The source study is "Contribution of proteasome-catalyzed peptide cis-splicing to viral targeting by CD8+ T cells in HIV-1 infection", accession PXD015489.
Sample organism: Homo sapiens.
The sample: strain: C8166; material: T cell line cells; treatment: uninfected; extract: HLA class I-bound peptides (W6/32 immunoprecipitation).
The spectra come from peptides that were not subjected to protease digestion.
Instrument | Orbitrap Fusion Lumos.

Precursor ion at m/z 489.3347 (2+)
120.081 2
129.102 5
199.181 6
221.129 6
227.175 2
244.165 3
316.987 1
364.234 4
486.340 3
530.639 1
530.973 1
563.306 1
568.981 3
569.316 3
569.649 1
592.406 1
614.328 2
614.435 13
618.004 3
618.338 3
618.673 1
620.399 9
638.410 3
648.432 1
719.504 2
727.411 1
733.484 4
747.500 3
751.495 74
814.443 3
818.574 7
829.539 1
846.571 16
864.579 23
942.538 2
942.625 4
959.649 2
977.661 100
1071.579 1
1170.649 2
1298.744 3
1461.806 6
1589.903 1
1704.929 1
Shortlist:
1. LLHKRVVL	almost certain
Formula: C46H84N14O9 | Theoretical neutral mass: 976.6546 Da | Mass error: +0.3 ppm | Cleavages seen: 7 of 7 | From protein: Probable bifunctional dTTP/UTP pyrophosphatase/methyltransferase protein (ASMTL, O95671) | Residues: 10-17 | Precursor neutral mass: 976.655 Da | Order not fixed by the main ion series: none
Interpreted peaks: 977.661 [precursor] | 751.495 [y6] | 864.579 [y7] | 846.571 [b7] | 614.435 [y5] | 818.574 [a7] | 199.181 [a2] | 364.234 [b3] | 747.500 [b6] | 486.340 [y4] | 719.504 [a6] | 227.175 [b2] | 829.539 [b7-NH3] | 648.432 [b5]